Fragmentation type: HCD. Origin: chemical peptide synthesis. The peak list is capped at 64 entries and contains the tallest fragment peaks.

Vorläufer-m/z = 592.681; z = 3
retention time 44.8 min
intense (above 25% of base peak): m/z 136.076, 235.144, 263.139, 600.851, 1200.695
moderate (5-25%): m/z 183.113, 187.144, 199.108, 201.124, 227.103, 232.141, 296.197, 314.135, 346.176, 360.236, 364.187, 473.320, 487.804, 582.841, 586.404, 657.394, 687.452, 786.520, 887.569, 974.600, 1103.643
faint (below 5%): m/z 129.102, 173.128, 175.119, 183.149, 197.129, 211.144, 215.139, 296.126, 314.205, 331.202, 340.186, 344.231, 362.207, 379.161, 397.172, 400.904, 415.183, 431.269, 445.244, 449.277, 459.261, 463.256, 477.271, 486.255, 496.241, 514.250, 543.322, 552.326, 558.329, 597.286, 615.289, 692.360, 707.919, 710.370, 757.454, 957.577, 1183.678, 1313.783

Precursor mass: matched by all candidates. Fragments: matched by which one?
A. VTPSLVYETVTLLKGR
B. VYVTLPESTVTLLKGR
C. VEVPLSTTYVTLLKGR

VYVTLPESTVTLLKGR, option B. Matched fragment ions of the b and y series: 10 for A, 22 for B and 8 for C.

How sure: firm
Assigned peaks:
mz,ion
175.119,y1
232.141,y2
360.236,y3
473.320,y4
586.404,y5
687.452,y6
344.231,y6(2+)
786.520,y7
887.569,y8
974.600,y9
487.804,y9(2+)
1103.643,y10
552.326,y10(2+)
1200.695,y11
600.851,y11(2+)
1313.783,y12
657.394,y12(2+)
707.919,y13(2+)
757.454,y14(2+)
263.139,b2
362.207,b3
463.256,b4
957.577,y9-NH3
543.322,y10-H2O(2+)
1183.678,y11-NH3
445.244,b4-H2O
558.329,b5-H2O
235.144,a2
173.128,int. VT-CO
183.113,int. VT-H2O
183.149,int. LP-CO
187.144,int. TL-CO
197.129,int. TL-H2O
199.108,int. PE-CO
201.124,int. VT
211.144,int. LP
215.139,int. TL
227.103,int. PE
296.126,int. PES-H2O
296.197,int. VTL-H2O
314.135,int. PES
314.205,int. VTL
340.186,int. LPE
346.176,int. YVT-H2O
364.187,int. YVT
415.183,int. PEST
477.271,int. YVTL
514.250,int. PESTV
136.076,imm. Y